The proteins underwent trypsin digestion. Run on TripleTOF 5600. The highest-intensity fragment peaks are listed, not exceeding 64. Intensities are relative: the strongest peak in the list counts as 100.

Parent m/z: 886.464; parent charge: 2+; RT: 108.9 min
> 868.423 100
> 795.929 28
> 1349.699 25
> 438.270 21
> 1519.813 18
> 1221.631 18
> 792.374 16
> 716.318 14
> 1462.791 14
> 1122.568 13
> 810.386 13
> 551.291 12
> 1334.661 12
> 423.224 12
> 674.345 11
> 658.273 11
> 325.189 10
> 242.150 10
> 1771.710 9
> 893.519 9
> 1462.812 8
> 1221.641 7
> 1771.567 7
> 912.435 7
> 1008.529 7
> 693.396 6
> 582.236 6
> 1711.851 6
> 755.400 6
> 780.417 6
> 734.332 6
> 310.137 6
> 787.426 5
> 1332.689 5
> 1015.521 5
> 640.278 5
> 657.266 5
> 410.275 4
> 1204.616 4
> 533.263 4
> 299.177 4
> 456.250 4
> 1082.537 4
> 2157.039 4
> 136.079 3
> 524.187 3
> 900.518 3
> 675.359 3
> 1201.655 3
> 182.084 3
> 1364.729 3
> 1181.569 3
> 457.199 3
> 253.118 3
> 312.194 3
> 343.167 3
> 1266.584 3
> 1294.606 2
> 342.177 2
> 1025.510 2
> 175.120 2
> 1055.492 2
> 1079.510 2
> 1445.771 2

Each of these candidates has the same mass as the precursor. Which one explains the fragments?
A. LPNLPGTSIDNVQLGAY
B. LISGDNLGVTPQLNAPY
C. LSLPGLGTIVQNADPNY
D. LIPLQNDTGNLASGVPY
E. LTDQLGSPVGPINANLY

(A)

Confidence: confident, 99%
Marked peaks: y1 at 182.084, int LGA at 242.150, y2 at 253.118, y3 at 310.137, b3 at 325.189, int NVQ at 342.177, a4 at 410.275, y4 at 423.224, b4 at 438.270, y5 at 551.291, b7 at 693.396, b8 at 780.417, b9 at 893.519, b10 at 1008.529, b11 at 1122.568, b12-NH3 at 1204.616, b12 at 1221.641, b13-NH3 at 1332.689, y13 at 1334.661, b13 at 1349.699, b14-NH3 at 1445.771, b14 at 1462.791, b15 at 1519.813